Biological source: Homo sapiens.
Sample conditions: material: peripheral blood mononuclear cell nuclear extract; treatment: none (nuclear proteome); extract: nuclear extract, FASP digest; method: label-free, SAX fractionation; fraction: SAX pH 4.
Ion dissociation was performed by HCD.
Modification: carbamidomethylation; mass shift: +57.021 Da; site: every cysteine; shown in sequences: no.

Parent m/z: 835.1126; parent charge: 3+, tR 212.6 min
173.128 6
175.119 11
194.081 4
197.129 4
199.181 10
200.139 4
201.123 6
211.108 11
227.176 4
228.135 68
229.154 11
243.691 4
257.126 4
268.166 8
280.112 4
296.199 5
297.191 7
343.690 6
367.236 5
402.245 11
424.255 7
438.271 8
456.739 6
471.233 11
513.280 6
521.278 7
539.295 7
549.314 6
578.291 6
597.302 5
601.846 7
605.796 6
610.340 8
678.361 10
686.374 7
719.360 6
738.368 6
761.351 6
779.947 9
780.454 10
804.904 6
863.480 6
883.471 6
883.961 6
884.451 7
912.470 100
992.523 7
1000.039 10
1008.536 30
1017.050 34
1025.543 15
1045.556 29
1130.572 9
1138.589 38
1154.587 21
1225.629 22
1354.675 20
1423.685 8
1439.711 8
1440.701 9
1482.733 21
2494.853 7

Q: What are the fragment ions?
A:
| m/z | ion |
|---|---|
| 912.470 | y(8) |
| 228.135 | b(2) |
| 1138.589 | y(21)++ |
| 1017.050 | y(19)++ |
| 1008.536 | y(9)-NH3 |
| 1045.556 | y(20)++ |
| 1225.629 | y(11) |
| 1482.733 | y(13) |
| 1154.587 | y(10) |
| 1354.675 | y(12) |
| 1025.543 | y(9) |
| 402.245 | y(4) |
| 471.233 | b(4) |
| 211.108 | b(2)-NH3 |
| 175.119 | y(1) |
| 268.166 | int(PGL) |
| 438.271 | int(PGLVA) |
| 686.374 | y(6) |
| 549.314 | y(5) |
| 883.471 | y(16)++ |
| 456.739 | y(8)++ |
| 513.280 | y(9)++ |
| 343.690 | y(6)++ |
| 367.236 | int(PGLV) |
| 200.139 | a(2) |

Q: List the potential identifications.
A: VQWGPGLVALQEAEIPEHFGAVR (firm)

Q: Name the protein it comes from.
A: Echinoderm microtubule-associated protein-like 3 (EML3, Q32P44), residues 539 to 561.

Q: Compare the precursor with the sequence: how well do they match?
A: Compared with the calculated m/z (835.1079), the error amounts to +5.6 ppm.

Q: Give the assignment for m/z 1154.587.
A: The peak at m/z 1154.587 is y(10): the last 10 residues (EIPEHFGAVR), charge 1+.

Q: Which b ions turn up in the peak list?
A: b2 and b4.